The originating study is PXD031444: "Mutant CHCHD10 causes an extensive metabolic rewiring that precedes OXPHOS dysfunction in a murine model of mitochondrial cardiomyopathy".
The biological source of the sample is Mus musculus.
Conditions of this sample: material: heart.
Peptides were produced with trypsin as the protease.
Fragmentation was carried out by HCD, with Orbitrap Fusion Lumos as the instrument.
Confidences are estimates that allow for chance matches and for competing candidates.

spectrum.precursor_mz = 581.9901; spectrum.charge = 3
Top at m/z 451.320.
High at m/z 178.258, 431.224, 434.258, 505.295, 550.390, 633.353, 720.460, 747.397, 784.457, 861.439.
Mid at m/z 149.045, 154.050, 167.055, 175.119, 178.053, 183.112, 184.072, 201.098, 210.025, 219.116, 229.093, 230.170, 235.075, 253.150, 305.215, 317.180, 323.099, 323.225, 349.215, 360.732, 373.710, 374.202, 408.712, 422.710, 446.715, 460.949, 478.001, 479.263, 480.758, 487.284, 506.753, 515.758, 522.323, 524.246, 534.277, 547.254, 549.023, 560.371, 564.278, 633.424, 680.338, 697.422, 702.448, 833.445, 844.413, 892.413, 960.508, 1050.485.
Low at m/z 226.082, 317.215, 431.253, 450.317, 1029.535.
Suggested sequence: (+304.21)-EAQNNVSM(+15.99)VK(+304.21) - 99%
Formula: C61[13C]14H128N16[15N]4O24S; Calculated monoisotopic mass: 1742.9482 Da; Precursor error: +0.1 ppm; Explained intensity: 61%; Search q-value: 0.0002
Interpreted peaks: 451.32 y1, 550.39 y2, 861.44 b5, 784.46 y4, 633.35 b3, 720.46 y4-CH4SO, 505.30 b2, 434.26 b1, 747.40 b4, 235.08 internal SM(+15.99), 960.51 b6, 697.42 y3, 633.42 y3-CH4SO, 487.28 b2-H2O, 229.09 internal NN, 305.22 whole tag, 833.45 a5, 844.41 b5-NH3, 201.10 internal NN-CO, 349.22 y3^2, 317.22 y3-CH4SO^2, 1029.54 b7-H2O